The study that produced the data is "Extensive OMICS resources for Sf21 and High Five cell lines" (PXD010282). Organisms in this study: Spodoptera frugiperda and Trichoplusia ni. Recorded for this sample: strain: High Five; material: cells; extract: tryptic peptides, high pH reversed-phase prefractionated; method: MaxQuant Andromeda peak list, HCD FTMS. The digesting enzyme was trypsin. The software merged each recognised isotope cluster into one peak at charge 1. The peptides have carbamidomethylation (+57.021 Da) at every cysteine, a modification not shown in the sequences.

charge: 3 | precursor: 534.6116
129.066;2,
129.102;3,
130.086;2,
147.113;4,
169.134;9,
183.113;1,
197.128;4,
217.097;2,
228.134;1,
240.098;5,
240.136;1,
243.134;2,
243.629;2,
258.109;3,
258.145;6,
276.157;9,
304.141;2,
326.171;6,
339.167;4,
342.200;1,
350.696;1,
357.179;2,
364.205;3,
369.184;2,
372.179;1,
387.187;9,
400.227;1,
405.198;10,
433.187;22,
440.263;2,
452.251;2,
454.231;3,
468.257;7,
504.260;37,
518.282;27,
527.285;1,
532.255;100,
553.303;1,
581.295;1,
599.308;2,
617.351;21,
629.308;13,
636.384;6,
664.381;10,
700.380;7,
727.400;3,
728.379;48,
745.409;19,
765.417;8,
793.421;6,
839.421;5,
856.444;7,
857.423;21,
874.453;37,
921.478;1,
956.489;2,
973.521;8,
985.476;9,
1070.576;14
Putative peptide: RM[+15.9949]EVPVEQVLEEK
ID confidence: 99%
Monoisotopic mass: 1600.8131 Da; Intensity explained: 93%; Protein match: Heterogeneous nuclear ribonucleoprotein U-like protein 1 (LOC113505054, A0A7E5WSU1); Position in protein: 607-619; Taxon: Trichoplusia ni; Precursor neutral mass: 1600.813 Da; Order not shown by the fragments: R1-M2
Marked peaks: b(4) at 532.255 | b(6) at 728.379 | y(7) at 874.453 | a(4) at 504.260 | y(4) at 518.282 | b(3) at 433.187 | y(5) at 617.351 | b(7) at 857.423 | y(6) at 745.409 | y(9) at 1070.576 | b(5) at 629.308 | y(3) at 405.198 | b(6)-CH4SO at 664.381 | y(2) at 276.157 | y(3)-H2O at 387.187 | b(8) at 985.476 | internal VP-CO at 169.134 | y(8) at 973.521 | a(6) at 700.380 | y(7)-H2O at 856.444 | b(4)-CH4SO at 468.257 | internal EVP at 326.171 | y(2)-H2O at 258.145 | b(7)-CH4SO at 793.421 | internal EQ-H2O at 240.098 | internal VP at 197.128 | internal VEQ-H2O at 339.167 | y(1) at 147.113 | y(6)-H2O at 727.400 | y(6)-H2O++ at 364.205 | internal PVEQ at 454.231 | y(1)-H2O at 129.102 | internal EQ at 258.109 | b(2) at 304.141 | internal LE at 243.134 | internal VEQ at 357.179 | y(8)-NH3 at 956.489 | y(1)-NH3 at 130.086 | b(3)++ at 217.097 | b(8)-CH4SO at 921.478 | internal QV at 228.134 | internal LEE at 372.179 | internal PVEQV at 553.303